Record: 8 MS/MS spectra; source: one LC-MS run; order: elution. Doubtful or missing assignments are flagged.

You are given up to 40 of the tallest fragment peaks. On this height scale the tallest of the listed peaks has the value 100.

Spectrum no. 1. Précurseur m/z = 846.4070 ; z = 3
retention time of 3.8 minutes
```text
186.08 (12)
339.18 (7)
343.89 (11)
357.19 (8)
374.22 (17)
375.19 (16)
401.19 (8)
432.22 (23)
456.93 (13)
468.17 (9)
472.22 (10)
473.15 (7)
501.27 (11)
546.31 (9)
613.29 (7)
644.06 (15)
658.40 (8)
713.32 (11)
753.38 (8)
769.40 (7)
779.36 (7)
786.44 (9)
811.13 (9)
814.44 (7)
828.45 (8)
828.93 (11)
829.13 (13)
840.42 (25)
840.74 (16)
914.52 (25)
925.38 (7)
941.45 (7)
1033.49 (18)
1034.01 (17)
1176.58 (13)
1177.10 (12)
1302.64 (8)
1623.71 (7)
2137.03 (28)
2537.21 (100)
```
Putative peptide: GQNTAGQEINVTC[Carbamidomethyl]EVQQLLGNNK + a sodium ion in place of a proton (+21.982 Da) (site open)
ID confidence: tentative, 40%
Other possibilities: none in contention
Ions assigned: prec+ (2537.21), y19+ (2137.03), y8+ (914.52), y4+ (432.22), y18++ (1033.49), y3+ (375.19), prec-NH3+++ (840.74), y21++ (1176.58), b5+ (472.22), y7+ (786.44), y11+ (1302.64), y6+ (658.40), b15+ (1623.71)

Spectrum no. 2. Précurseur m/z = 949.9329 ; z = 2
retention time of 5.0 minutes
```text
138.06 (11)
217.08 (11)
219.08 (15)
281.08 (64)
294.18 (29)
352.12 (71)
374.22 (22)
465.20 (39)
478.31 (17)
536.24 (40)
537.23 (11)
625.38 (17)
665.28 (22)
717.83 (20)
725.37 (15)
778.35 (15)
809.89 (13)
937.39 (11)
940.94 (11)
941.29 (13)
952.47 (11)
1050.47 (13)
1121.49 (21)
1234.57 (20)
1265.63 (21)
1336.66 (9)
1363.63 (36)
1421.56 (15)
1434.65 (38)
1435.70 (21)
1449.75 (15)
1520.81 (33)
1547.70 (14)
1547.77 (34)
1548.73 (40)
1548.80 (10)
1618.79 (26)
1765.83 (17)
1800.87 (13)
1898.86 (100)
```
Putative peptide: LAPPVFGS[Phospho]SANLEALAM[Oxidation]D
ID confidence: tentative, 55%
Other possibilities: LAPPVFGSS[Phospho]ANLEALAM[Oxidation]D (tentative, 45%)
The doubt is over which residue is modified.
Ions assigned, taking the likeliest candidate: prec+ (1898.86), y3+ (352.12), y2+ (281.08), y5+ (536.24), y4+ (465.20), b14+ (1434.65), b13+ (1363.63), b15+ (1547.77), b16-H3PO4+ (1520.81), int(PPV) (294.18), b16+ (1618.79), y6+ (665.28), b11+ (1121.49), b12+ (1234.57), b6+ (625.38), b17+ (1765.83), y13+ (1421.56), y7+ (778.35), b15-H3PO4+ (1449.75), int(AM[Oxidation]) (219.08), y10+ (1050.47), y2-CH4SO+ (217.08), prec-H2O++ (940.94)

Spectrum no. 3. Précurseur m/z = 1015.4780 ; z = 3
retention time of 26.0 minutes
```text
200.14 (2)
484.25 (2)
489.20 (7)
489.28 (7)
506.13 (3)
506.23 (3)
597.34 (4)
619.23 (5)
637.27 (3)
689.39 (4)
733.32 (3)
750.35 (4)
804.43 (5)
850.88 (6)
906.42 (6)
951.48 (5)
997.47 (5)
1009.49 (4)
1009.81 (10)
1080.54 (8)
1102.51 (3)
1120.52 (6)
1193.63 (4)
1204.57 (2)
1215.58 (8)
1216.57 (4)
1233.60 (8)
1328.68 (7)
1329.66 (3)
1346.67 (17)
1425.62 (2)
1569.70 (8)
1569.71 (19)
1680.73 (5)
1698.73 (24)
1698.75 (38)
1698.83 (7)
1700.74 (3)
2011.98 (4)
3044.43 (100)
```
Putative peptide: QVDYMIQQNLIPC[Glutathione]IEFDTVGAVSR
ID confidence: good, 90%
Other possibilities: none in contention
Bonds covered: 12 of 23
Residues the ladder does not order: Q1-Y4, Q7-N9, P12-C13, T18-V19, G20-R24
Ions assigned: prec+ (3044.43), y13+ (1698.75), b11+ (1346.67), prec-NH3+++ (1009.81), b10+ (1233.60), b10-H2O+ (1215.58), y10+ (1080.54), y5+ (489.28), b11-H2O+ (1328.68), b4-NH3+ (489.20), b9+ (1120.52), y14++ (906.42), y13-H2O+ (1680.73), y9+ (951.48), y8+ (804.43), b6+ (750.35), prec-H2O+++ (1009.49), y11+ (1193.63), b10-NH3+ (1216.57), y7+ (689.39), b11-NH3+ (1329.66), b9-H2O+ (1102.51), b4+ (506.23), b6-NH3+ (733.32), b5+ (637.27), a2+ (200.14), y19++ (1204.57)

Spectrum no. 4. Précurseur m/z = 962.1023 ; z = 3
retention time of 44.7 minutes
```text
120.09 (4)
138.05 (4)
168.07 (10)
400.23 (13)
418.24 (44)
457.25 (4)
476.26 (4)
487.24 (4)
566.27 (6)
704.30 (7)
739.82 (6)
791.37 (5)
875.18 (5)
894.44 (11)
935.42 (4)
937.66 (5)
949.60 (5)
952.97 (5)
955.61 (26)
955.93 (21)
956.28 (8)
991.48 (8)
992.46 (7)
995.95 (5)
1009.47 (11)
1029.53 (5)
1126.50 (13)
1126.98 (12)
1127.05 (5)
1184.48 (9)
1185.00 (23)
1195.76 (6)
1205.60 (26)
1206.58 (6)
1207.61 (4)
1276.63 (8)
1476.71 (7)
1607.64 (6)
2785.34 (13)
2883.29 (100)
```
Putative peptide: RLNSFS[Phospho]PAAMHDAEAPVDGASGGVYQR via the M+1 peak
ID confidence: tentative, 45%
Other possibilities: RLNS[Phospho]FSPAAMHDAEAPVDGASGGVYQR via the M+1 peak (speculative, 15%)
The doubt is over which residue is modified.
Ions assigned, taking the likeliest candidate: prec+ (2883.29), y12+ (1205.60), y9+ (894.44), y10+ (1009.47), y13+ (1276.63), b12++ (704.30), y15+ (1476.71), b13++ (739.82), b8-H2O+ (935.42)

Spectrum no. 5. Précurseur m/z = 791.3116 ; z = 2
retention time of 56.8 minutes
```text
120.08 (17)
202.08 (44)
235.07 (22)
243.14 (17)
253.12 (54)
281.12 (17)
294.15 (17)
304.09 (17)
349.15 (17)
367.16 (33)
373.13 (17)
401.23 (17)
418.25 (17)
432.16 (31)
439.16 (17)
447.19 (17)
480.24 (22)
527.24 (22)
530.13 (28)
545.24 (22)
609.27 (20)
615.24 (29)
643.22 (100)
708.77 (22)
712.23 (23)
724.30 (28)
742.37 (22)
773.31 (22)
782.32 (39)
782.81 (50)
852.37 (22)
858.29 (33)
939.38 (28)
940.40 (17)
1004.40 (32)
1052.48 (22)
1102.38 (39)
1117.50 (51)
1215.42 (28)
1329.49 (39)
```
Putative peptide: SM[Oxidation]S[Phospho]QLSQDEINSF
ID confidence: fair, 75%
Other possibilities: S[Phospho]M[Oxidation]SQLSQDEINSF (speculative, 20%)
The doubt is over which residue is modified.
Ions assigned, taking the likeliest candidate: b5+ (643.22), y2+ (253.12), b10-H3PO4+ (1117.50), b9+ (1102.38), b11+ (1329.49), b7+ (858.29), y3+ (367.16), b9-H3PO4+ (1004.40), b4-H3PO4+ (432.16), y8+ (939.38), b4+ (530.13), y6+ (724.30), b6-H2O+ (712.23), b5-H3PO4+ (545.24), b2+ (235.07), y4+ (480.24), y7+ (852.37), y9+ (1052.48), y5+ (609.27), immonium F (120.08), b3-H3PO4+ (304.09), y3-H2O+ (349.15), int(QDE) (373.13)

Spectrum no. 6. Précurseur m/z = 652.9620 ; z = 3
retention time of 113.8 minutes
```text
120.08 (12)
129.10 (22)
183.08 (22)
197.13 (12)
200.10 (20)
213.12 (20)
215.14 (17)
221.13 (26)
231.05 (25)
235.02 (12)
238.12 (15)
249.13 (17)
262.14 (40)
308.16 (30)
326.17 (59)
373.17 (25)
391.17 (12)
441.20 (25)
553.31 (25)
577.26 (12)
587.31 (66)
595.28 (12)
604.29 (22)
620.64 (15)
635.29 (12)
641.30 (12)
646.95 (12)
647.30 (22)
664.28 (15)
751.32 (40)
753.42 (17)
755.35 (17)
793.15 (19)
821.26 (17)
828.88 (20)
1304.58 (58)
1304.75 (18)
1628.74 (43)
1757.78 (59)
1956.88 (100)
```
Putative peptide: AQTFTIDC[Glutathione]GKPVEDK
ID confidence: speculative, 35%
Other possibilities: none in contention
Ions assigned: y5+ (587.31), y13+ (1757.78), int(PVE) (326.17), y2+ (262.14), int(PVE-H2O) (308.16), y3-H2O+ (373.17), y1-H2O+ (129.10), b2-NH3+ (183.08), prec-NH3+++ (647.30), b2+ (200.10), y12++ (828.88), y3+ (391.17), immonium F (120.08), prec-H2O+++ (646.95)

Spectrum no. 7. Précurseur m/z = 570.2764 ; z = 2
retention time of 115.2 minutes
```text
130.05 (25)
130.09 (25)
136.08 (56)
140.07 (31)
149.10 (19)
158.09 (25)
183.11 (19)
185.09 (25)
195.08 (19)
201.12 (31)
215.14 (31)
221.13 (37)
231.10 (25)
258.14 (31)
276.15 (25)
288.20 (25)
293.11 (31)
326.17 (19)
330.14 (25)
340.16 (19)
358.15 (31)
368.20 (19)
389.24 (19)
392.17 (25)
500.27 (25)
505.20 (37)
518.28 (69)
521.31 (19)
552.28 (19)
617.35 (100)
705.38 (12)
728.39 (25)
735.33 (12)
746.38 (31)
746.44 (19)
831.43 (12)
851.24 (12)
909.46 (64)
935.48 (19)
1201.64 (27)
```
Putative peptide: ETYEVELEK
ID confidence: firm, 99%
Other possibilities: none in contention
Bonds covered: 6 of 8
Residues the ladder does not order: E1-T2, E8-K9
Ions assigned: y5+ (617.35), y4+ (518.28), y7+ (909.46), immonium Y (136.08), b4-H2O+ (505.20), y2-H2O+ (258.14), y6+ (746.38), b2+ (231.10), y2+ (276.15), y4-H2O+ (500.27), y6-H2O+ (728.39), y3+ (389.24)

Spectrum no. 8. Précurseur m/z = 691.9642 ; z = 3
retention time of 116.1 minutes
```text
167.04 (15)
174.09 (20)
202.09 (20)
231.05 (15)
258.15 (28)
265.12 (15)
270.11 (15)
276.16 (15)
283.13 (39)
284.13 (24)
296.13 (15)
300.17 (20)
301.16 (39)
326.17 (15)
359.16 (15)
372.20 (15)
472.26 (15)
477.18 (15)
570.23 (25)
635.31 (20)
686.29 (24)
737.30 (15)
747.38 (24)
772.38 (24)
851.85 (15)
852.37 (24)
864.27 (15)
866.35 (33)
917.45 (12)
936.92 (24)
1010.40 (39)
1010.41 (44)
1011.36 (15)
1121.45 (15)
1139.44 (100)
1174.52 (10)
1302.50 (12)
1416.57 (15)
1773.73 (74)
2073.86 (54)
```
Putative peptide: NSVATGELYPC[Glutathione]ETQEK
ID confidence: speculative, 35%
Other possibilities: none in contention
Ions assigned: y7+ (1139.44), y13+ (1773.73), b3-H2O+ (283.13), b3+ (301.16), y2-H2O+ (258.15), y7++ (570.23), prec-NH3+++ (686.29), b8+ (772.38), y14++ (936.92), a2+ (174.09), b2+ (202.09), y2+ (276.16), int(ETQ) (359.16), b4+ (372.20), y12++ (851.85), y8+ (1302.50), b9-H2O+ (917.45)

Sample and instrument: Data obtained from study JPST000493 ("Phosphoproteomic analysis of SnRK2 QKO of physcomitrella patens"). Sample conditions: organism: Physcomitrella patens. Proteolysis was carried out with trypsin. Instrument for these spectra: TripleTOF 5600.